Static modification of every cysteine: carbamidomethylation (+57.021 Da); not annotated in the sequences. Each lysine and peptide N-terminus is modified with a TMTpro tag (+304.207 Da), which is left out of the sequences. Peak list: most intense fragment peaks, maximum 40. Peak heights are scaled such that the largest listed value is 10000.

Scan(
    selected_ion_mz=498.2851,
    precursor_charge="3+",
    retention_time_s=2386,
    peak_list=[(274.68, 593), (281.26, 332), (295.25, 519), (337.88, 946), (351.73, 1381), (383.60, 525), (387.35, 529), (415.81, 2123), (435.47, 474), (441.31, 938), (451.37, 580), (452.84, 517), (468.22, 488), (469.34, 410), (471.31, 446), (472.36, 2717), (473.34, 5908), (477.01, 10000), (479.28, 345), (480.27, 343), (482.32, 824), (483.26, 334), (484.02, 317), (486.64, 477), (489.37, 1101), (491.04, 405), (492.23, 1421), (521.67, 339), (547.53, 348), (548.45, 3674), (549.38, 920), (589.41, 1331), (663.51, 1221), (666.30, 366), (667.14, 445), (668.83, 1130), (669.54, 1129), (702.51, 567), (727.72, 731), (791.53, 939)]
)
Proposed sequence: M[Oxidation]HIQDPK [very high]
Mods: oxidation on M1
Formula: C53[13C]14H111N13[15N]4O18S
Monoisotopic mass: 1491.8365 Da
Error: -2.0 ppm
Backbone bonds with an ion: 5 of 6
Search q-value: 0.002
Measured neutral mass: 1491.833 Da
Specificity: one end was not made by the enzyme
Order not shown by the fragments: M1-H2
Annotation:
  451.37 y1 +K
  548.45 y2 +P
  663.51 y3 +D
  791.53 y4 +Q
  452.84 y5(2+) +I
  589.41 b2 +M[Oxidation]H
  295.25 b2(2+)
  702.51 b3 +I
  351.73 b3(2+)
  415.81 b4(2+) +Q
  473.34 b5(2+) +D
  549.38 y2 M+1

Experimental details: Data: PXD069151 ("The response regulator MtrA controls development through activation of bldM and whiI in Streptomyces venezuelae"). The sample under study is from Streptomyces venezuelae. Protease for the digest: trypsin. The measurements used Orbitrap Eclipse as the mass spectrometer and CID for fragmentation. Expect fragment mass errors of up to 0.5 m/z.